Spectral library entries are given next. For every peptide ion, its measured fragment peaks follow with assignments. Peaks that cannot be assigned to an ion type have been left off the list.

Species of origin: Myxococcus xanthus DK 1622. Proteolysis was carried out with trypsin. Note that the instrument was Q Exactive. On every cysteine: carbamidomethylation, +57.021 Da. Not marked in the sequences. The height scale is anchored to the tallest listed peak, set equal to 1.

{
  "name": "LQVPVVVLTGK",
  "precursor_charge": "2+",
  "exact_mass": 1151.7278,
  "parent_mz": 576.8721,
  "peaks": [[84.045,0.02,"imm Q-NH3"],[84.082,0.05,"imm K-NH3"],[86.097,0.75,"imm L/I"],[101.071,0.02,"imm Q"],[129.103,0.07,"y1-H2O+"],[147.113,0.03,"y1+"],[169.133,0.10,"int(VP-CO)"],[186.124,0.02,"y2-H2O+"],[197.129,0.10,"int(VP)"],[200.139,0.03,"int(QV-CO)"],[204.134,0.03,"y2+"],[213.160,0.01,"int(VL)"],[214.154,0.04,"a2+"],[225.123,0.18,"b2-NH3+"],[228.133,0.02,"int(QV)"],[242.150,1.00,"b2+"],[296.197,0.16,"int(VPV)"],[305.183,0.06,"y3+"],[341.219,0.08,"b3+"],[395.266,0.16,"int(VPVV)"],[406.765,0.08,"y8++"],[418.266,0.08,"y4+"],[508.350,0.07,"int(PVVVL)"],[517.339,0.06,"y5+"],[609.397,0.02,"int(PVVVLT)"],[616.402,0.07,"y6+"],[715.472,0.03,"y7+"],[794.508,0.02,"y8-H2O+"],[812.524,0.38,"y8+"],[911.592,0.11,"y9+"]]
}
Match probability: 0.99

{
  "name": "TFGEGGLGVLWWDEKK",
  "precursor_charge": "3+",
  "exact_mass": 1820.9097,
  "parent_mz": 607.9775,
  "peaks": [[129.102,0.18,"y1-H2O+"],[130.087,0.04,"y1-NH3+"],[147.113,0.06,"y1+"],[159.092,0.17,"imm W"],[221.129,1.00,"a2+"],[228.135,0.07,"int(GGL)"],[249.123,0.14,"b2+"],[275.209,0.07,"y2+"],[285.157,0.07,"int(GGLG)"],[404.251,0.06,"y3+"],[519.280,0.08,"y4+"],[705.362,0.15,"y5+"],[800.396,0.04,"b9-H2O+"],[891.435,0.24,"y6+"],[1004.520,0.22,"y7+"],[1160.613,0.17,"y9+"]]
}
Match probability: 0.99

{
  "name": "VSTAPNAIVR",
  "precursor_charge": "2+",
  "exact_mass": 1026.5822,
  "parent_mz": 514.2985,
  "peaks": [[72.082,1.00,"imm V"],[74.061,0.16,"imm T"],[86.097,0.83,"imm L/I"],[112.087,0.04,"imm R-NH3"],[159.112,0.20,"a2+"],[169.097,0.16,"b2-H2O+"],[175.119,0.44,"y1+"],[187.107,0.16,"b2+"],[270.145,0.26,"b3-H2O+"],[335.205,0.36,"y6++"],[412.242,0.04,"y8-H2O++"],[572.351,0.08,"y5+"],[669.405,0.66,"y6+"],[740.438,0.17,"y7+"],[841.490,0.16,"y8+"],[928.514,0.12,"y9+"]]
}
Match probability: 0.99

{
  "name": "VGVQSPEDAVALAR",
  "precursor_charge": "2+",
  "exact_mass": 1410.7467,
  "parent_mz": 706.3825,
  "peaks": [[101.071,0.22,"imm Q"],[129.102,0.29,"a2+"],[157.097,0.19,"b2+"],[175.119,0.20,"y1+"],[246.156,0.08,"y2+"],[256.166,0.15,"b3+"],[285.156,0.13,"int(GVQ)"],[359.238,0.06,"y3+"],[372.188,0.05,"int(GVQS)"],[384.225,0.06,"b4+"],[430.278,0.13,"y4+"],[443.260,0.04,"a5+"],[453.243,0.04,"b5-H2O+"],[471.255,0.19,"b5+"],[529.344,0.06,"y5+"],[569.794,0.09,"y11-H2O++"],[600.383,0.15,"y6+"],[715.409,0.09,"y7+"],[844.454,0.06,"y8+"],[941.504,1.00,"y9+"],[1028.536,0.66,"y10+"],[1139.568,0.10,"y11-NH3+"],[1156.594,0.15,"y11+"]]
}
Match probability: 0.99

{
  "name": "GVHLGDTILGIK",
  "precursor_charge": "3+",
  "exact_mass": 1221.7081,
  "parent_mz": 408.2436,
  "peaks": [[86.097,1.00,"imm L/I"],[110.072,0.11,"imm H"],[129.102,0.17,"a2+"],[130.086,0.14,"y1-NH3+"],[143.118,0.07,"int(LG-CO)"],[147.113,0.27,"y1+"],[171.113,0.05,"int(LG)"],[187.144,0.03,"int(TI-CO)"],[215.138,0.01,"int(TI)"],[215.655,0.02,"y4++"],[223.155,0.02,"int(HL-CO)"],[251.151,0.03,"int(HL)"],[260.197,0.05,"y2+"],[276.144,0.04,"b3-H2O+"],[284.197,0.02,"int(ILG)"],[294.155,0.13,"b3+"],[317.219,0.20,"y3+"],[423.197,0.04,"int(HLGD)"],[430.302,0.32,"y4+"],[464.263,0.03,"b5+"],[543.389,0.04,"y5+"],[579.289,0.07,"b6+"],[652.340,0.04,"a7+"],[662.325,0.07,"b7-H2O+"],[680.336,0.13,"b7+"],[775.413,0.02,"b8-H2O+"],[793.420,0.02,"b8+"]]
}
Match probability: 0.99

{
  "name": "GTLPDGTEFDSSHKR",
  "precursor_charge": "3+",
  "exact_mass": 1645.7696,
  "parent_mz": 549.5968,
  "peaks": [[120.081,0.14,"imm F"],[131.082,0.18,"a2+"],[141.066,0.24,"b2-H2O+"],[159.077,0.19,"b2+"],[175.119,0.40,"y1+"],[185.092,0.21,"int(PD-CO)"],[213.087,0.34,"int(PD)"],[220.640,0.02,"y3++"],[254.150,0.40,"b3-H2O+"],[256.092,0.09,"int(DGT-H2O)"],[264.157,0.02,"y4++"],[270.108,0.24,"int(PDG)"],[274.103,0.04,"int(DGT)"],[303.215,0.09,"y2+"],[307.673,0.14,"y5++"],[365.185,0.04,"y6++"],[371.156,0.10,"int(PDGT)"],[438.719,0.11,"y7++"],[440.274,0.11,"y3+"],[459.213,0.48,"y12+++"],[494.236,0.06,"y8-H2O++"],[500.199,0.11,"int(PDGTE)"],[503.238,0.08,"y8++"],[527.308,0.08,"y4+"],[553.764,0.08,"y9++"],[573.271,0.07,"y10-H2O++"],[582.276,0.53,"y10++"],[614.338,0.37,"y5+"],[630.785,0.13,"y11-H2O++"],[639.789,0.50,"y11++"],[679.312,0.21,"y12-H2O++"],[688.315,1.00,"y12++"],[729.364,0.35,"y6+"],[744.854,0.06,"y13++"],[876.432,0.39,"y7+"],[987.456,0.03,"y8-H2O+"],[1005.474,0.25,"y8+"],[1106.522,0.08,"y9+"],[1163.543,0.20,"y10+"],[1278.573,0.17,"y11+"]]
}
Match probability: 0.99